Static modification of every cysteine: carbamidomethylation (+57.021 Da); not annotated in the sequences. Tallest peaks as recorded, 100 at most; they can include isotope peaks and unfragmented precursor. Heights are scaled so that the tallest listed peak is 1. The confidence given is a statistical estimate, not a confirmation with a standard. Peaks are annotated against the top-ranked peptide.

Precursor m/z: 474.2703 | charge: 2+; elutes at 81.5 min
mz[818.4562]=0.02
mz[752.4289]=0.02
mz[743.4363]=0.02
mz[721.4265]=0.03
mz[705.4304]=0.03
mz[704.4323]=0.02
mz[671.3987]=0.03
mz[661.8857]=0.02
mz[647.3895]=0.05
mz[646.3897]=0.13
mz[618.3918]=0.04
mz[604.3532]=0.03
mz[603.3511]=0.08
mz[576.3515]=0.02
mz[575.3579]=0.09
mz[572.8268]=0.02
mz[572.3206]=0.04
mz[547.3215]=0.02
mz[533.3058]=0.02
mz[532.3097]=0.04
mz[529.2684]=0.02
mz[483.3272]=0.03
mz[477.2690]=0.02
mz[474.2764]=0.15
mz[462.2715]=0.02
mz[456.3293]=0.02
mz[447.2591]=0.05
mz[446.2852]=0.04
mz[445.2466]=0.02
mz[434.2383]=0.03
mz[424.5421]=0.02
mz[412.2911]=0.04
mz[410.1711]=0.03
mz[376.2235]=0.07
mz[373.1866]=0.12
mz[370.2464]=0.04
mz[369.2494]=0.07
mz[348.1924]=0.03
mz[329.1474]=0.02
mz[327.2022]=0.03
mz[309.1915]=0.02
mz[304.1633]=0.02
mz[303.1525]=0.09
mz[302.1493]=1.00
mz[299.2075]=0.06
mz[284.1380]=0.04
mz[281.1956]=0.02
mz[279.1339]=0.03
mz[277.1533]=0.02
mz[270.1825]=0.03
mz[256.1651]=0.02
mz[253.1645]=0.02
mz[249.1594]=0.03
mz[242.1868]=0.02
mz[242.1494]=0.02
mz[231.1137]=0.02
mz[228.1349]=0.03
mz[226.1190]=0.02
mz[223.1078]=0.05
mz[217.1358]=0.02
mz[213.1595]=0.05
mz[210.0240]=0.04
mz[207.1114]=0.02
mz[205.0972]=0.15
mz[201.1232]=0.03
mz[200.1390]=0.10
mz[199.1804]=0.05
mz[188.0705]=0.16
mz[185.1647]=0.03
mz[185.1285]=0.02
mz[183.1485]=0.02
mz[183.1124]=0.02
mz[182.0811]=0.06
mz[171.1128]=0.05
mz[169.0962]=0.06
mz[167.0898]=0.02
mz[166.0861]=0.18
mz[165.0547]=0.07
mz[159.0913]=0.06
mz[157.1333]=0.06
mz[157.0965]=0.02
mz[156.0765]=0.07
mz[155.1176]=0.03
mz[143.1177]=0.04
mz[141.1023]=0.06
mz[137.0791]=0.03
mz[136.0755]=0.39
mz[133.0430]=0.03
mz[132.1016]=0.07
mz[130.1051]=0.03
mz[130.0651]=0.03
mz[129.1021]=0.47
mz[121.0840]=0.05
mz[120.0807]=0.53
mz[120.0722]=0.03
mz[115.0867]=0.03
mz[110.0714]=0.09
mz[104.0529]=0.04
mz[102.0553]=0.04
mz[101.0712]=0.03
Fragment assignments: 302.1493 [y(2)] | 136.0755 [imm. Y] | 205.0972 [y(1)] | 646.3897 [b(6)] | 373.1866 [y(3)] | 200.1390 [b(2)] | 303.1525 [y(2) 13C] | 575.3579 [b(5)] | 376.2235 [internal-VLY] | 159.0913 [imm. W] | 299.2075 [b(3)] | 647.3895 [b(6) 13C] | 447.2591 [internal-VLYA] | 618.3918 [a(6)] | 412.2911 [b(4)] | 284.1380 [y(2)-18] | 137.0791 [imm. Y 13C] | 348.1924 [internal-LYA] | 281.1956 [b(3)-18] | 183.1124 [b(2)-17] | 445.2466 [internal-LYAP]
Best candidate: AKVLYAPW
Confidence: very strong, 99%
Modified residues: none
Molecular formula: C48H70N10O10
Theoretical neutral mass: 946.5276 Da
Matched intensity: 40%
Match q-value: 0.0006
Protein: Major facilitator superfamily domain-containing protein 3 (MFSD3, Q96ES6)
Position in protein: 43-50
Taxon: Homo sapiens
Residues whose order the peaks leave open: A1-K2

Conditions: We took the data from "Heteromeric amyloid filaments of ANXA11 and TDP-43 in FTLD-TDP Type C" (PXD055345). In terms of species, the sample is from Homo sapiens. Experimental condition: material: prefrontal cortex, sarkosyl-insoluble filament extract; clinical group: FTLD-TDP type C; extract: sarkosyl-insoluble, chymotrypsin digest; fraction: 2. Digestion protease: chymotrypsin. For these measurements the instrument was Q Exactive Plus and fragmentation was done by HCD.